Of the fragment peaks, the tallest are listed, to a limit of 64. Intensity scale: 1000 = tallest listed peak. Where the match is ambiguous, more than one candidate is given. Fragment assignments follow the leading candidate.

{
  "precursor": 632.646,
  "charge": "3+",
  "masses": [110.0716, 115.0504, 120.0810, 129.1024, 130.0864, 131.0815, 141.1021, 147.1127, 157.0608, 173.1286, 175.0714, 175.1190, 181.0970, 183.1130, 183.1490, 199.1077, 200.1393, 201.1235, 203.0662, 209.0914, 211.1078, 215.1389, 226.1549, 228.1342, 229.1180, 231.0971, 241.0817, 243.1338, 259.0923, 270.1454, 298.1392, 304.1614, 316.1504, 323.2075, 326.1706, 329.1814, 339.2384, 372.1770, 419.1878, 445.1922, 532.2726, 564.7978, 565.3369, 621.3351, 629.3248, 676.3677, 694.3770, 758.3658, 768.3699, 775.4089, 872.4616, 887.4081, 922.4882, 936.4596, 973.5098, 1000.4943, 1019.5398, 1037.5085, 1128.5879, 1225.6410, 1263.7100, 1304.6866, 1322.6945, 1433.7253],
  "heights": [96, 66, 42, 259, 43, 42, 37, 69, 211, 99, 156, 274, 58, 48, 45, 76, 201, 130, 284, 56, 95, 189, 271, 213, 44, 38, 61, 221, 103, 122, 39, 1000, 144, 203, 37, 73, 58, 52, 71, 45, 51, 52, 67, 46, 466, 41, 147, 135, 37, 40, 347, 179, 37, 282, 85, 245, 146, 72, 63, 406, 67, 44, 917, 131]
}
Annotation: 175.1190 [y1] | 304.1614 [y2] | 419.1878 [y3] | 532.2726 [y4] | 629.3248 [y5] | 758.3658 [y6] | 887.4081 [y7] | 1000.4943 [y8] | 1128.5879 [y9] | 564.7978 [y9^2] | 1225.6410 [y10] | 1322.6945 [y11] | 203.0662 [b2] | 316.1504 [b3] | 445.1922 [b4] | 1304.6866 [y11-H2O] | 1433.7253 [y12-H2O] | 298.1392 [b3-H2O] | 175.0714 [a2] | 201.1235 [int DL-CO] | 215.1389 [int LE-CO] | 226.1549 [int PK] | 229.1180 [int DL] | 231.0971 [int EE-CO] | 241.0817 [int EE-H2O] | 243.1338 [int LE] | 259.0923 [int EE] | 323.2075 [int PPK] | 326.1706 [int PLD] | 339.2384 [int PKL] | 372.1770 [int LEE] | 565.3369 [int PPKLE] | 694.3770 [int PPKLEE]
First choice: SDLEEPPKLEEPLDER, firm, 99%
Elemental formula: C81H130N20O32
Theoretical neutral mass: 1894.9160 Da
Explained intensity: 67%
Bonds covered: 14 of 15
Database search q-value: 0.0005
Source protein: Chromodomain-helicase-DNA-binding protein Mi-2 homolog isoform X1 (LOC118266664, A0A2H1WZF7)
Residues: 555-570
Species: Spodoptera frugiperda
Measured neutral mass: 1894.916 Da
Residues the ladder does not order: S1-D2

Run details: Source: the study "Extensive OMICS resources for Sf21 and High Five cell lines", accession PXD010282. Organisms in this study: Spodoptera frugiperda and Trichoplusia ni. The sample: strain: Sf21; material: cells; extract: tryptic peptides, high pH reversed-phase prefractionated; method: MaxQuant Andromeda peak list, HCD FTMS. Protease used: trypsin. Where isotope peaks gave a fragment's charge, it was converted to its singly charged m/z.